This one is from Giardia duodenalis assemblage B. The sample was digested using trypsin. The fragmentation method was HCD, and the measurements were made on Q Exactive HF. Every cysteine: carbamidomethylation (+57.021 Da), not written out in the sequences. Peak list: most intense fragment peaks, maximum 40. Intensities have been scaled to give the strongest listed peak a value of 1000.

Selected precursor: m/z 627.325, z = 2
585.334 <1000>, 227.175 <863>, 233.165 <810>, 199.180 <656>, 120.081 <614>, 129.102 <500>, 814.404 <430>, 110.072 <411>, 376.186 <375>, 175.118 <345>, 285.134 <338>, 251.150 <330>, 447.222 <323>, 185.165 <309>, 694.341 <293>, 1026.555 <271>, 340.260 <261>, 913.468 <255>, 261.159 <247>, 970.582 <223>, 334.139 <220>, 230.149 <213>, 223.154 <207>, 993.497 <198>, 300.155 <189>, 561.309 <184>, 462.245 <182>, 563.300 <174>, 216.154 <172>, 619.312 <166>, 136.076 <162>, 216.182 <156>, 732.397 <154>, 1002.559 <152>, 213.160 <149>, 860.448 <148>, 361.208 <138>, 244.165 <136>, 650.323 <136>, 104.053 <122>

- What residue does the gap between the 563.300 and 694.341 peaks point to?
  Measured gap 131.041 versus residue mass 131.040: a match to methionine (M).

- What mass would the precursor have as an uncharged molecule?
  1252.635 Da, found by subtracting 1.00728 from the m/z and multiplying the difference by 2.

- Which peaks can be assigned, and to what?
  361.208 [y3 +KVD], 563.300 [y5 +TT], 694.341 [y6 +M], 993.497 [y9 +DAI], 261.159 [b2 +IF], 376.186 [b3 +D], 447.222 [b4 +A], 860.448 [y8-H2O], 233.165 [a2], 300.155 [int(DAI)], 334.139 [int(FDA)], 104.053 [immonium M], 120.081 [immonium F]

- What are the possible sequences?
  IFDAIMTTKVD
Posterior probability: 0.99
Apparently also in the isolation window: LLLVNDPVVDR, 2+, precursor 626.87. Ions: 175.118 [y1], 227.175 [b2], 340.260 [b3], 585.334 [y5], 814.404 [y7], 913.468 [y8], 1026.555 [y9]